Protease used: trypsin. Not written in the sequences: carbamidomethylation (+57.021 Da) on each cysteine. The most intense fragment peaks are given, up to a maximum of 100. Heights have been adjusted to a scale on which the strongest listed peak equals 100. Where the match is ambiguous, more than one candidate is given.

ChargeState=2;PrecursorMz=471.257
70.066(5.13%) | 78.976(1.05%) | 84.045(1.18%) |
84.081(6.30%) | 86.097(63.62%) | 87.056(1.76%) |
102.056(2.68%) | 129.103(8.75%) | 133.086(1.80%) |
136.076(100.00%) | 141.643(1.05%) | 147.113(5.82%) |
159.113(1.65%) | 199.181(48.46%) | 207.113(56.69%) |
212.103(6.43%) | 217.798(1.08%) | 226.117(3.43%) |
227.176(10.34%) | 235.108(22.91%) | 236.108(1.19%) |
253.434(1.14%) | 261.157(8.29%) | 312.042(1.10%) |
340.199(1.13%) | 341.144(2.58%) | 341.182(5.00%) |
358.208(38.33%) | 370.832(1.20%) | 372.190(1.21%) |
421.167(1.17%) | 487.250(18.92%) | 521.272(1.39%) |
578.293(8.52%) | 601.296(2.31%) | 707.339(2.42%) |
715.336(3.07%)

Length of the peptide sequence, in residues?
A total of 8 residues.

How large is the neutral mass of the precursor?
The value is 940.499 Da, the product of (m/z − 1.00728) and 2.

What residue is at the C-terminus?
Lysine, K.

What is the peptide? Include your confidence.
LLNNPENK
Assignment confidence: confident, 98%

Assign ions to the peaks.
70.066 P immonium | 84.045 E-H2O immonium | 84.081 K-NH3 immonium | 86.097 L/I immonium | 87.056 N immonium | 102.056 E immonium | 129.103 y1-H2O | 147.113 y1 | 199.181 a2 | 227.176 b2 | 261.157 y2 | 341.144 internal NPE | 372.190 y3-H2O | 487.250 y4 | 601.296 y5 | 715.336 y6
Further peaks fit a co-eluting peptide: YAEGYPNK, 2+, precursor 471.22. Ions: 235.108 b2 | 358.208 y3 | 521.272 y4 | 578.293 y5 | 707.339 y6